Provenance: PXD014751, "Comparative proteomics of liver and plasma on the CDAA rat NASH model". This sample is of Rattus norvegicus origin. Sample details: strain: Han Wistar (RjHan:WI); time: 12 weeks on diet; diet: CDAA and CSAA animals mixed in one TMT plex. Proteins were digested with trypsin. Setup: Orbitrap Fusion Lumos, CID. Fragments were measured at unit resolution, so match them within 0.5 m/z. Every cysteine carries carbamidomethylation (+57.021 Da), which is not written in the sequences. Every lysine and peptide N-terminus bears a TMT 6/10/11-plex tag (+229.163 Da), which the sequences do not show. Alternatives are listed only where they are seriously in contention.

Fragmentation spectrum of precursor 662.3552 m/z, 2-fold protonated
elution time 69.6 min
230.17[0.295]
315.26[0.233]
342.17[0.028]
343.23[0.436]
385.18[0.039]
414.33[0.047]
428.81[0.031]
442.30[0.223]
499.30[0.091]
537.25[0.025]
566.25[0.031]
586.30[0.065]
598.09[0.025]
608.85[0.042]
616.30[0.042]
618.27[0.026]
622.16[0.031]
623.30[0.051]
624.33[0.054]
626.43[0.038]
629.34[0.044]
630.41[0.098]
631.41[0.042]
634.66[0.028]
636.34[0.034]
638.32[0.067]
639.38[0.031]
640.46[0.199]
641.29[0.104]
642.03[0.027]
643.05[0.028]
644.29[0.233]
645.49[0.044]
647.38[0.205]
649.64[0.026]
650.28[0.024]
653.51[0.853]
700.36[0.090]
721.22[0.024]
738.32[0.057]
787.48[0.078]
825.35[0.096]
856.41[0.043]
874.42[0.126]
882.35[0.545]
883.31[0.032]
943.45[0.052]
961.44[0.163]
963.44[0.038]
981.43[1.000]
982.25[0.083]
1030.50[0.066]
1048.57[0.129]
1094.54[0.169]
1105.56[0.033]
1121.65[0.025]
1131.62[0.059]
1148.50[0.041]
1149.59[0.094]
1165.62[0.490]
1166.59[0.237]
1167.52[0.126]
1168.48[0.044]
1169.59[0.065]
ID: IVGSNSSSSTR
Match probability: 99%
PTMs: only the fixed ones | Chemical formula: C50[13C]4H95N16[15N]O21 | Calculated mass: 1322.6993 Da | Matched intensity: 60% | Protein's organism: Rattus norvegicus | Order not shown by the fragments: none
Interpreted peaks: a1 315.26, b1 343.23, a2 414.33, b2 442.30, b3 499.30, y5 537.25, b4 586.30, y6 624.33, p-H2O²⁺ 653.51, b5 700.36, y7-NH3 721.22, y7 738.32, b6 787.48, y8 825.35, b7-H2O 856.41, b7 874.42, y9 882.35, y9 isotope 883.31, b8-H2O 943.45, b8 961.44, y10-H2O 963.44, y10 981.43, y10 isotope 982.25, b9-H2O 1030.50, b9 1048.57, b10-H2O 1131.62, b10 1149.59